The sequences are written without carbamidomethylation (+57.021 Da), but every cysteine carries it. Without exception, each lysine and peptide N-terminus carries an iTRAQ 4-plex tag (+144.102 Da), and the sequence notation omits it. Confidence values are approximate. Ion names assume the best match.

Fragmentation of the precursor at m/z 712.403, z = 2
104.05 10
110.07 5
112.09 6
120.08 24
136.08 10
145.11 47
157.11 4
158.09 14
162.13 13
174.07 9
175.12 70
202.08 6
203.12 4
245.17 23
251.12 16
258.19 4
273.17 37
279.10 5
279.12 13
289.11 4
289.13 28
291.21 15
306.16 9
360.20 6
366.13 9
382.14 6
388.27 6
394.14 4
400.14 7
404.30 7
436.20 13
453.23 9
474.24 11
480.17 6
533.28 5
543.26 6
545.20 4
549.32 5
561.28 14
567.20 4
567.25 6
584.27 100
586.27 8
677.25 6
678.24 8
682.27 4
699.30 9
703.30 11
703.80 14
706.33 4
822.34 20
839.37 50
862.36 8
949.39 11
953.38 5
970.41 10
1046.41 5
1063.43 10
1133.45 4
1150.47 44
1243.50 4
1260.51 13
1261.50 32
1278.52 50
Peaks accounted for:
imm(Y)	136.08
tag ion	145.11
a(1)	245.17
b(1)	273.17
y(1)	291.21
y(2)	404.30
b(3)	549.32
Top candidate: QYLLNDELK
Confidence: fairly confident
PTMs: only the fixed ones | Backbone bonds with an ion: 4 of 8 | Observed mass: 1422.791 Da | Stretches of unproven order: Y2-L3, L4-E7

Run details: The sample under study is from Mus musculus. Digest: trypsin. Data acquired on Q Exactive.